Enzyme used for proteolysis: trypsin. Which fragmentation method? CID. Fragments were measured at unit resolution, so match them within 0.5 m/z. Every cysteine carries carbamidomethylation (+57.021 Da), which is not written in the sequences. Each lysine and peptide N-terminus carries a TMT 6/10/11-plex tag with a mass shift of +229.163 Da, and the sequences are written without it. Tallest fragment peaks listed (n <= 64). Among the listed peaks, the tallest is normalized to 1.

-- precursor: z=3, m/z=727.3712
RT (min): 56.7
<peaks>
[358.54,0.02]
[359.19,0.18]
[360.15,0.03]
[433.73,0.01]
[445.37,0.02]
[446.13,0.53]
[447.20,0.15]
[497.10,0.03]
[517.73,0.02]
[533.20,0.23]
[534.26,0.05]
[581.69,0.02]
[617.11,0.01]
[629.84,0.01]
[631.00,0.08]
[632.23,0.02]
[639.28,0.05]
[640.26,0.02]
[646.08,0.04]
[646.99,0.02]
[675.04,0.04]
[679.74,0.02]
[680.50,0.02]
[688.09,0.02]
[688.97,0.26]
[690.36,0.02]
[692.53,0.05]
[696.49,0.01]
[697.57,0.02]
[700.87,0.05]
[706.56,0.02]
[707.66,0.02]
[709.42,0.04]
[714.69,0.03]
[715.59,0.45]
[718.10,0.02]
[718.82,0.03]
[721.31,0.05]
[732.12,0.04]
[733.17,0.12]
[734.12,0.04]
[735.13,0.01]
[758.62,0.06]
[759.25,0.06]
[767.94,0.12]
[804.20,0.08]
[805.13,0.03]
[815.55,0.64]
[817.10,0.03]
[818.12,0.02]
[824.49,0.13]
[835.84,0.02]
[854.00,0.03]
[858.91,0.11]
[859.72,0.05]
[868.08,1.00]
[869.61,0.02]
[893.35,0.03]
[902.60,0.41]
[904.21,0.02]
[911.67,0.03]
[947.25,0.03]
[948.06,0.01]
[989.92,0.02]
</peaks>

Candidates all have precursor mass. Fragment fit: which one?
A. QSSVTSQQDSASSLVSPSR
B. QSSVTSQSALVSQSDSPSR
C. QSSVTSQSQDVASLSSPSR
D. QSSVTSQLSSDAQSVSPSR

QSSVTSQSQDVASLSSPSR, option C. Count the b and y ions that match: 11 for A, 11 for B, 15 for C and 13 for D.

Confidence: very strong
Assigned peaks: 359.19 [y3]; 446.13 [y4]; 533.20 [y5]; 646.08 [y6]; 733.17 [y7]; 804.20 [y8]; 732.12 [b5]; 947.25 [b7]; 639.28 [b10++]; 688.97 [b11++]; 767.94 [b13++]; 824.49 [b14++]; 815.55 [b14-H2O++]; 858.91 [b15-H2O++]; 868.08 [b15++ or y17++]; 360.15 [y3 13C]; 447.20 [y4 13C]; 534.26 [y5 13C]; 646.99 [y6 13C]; 734.12 [y7 13C]; 805.13 [y8 13C]; 948.06 [b7 13C]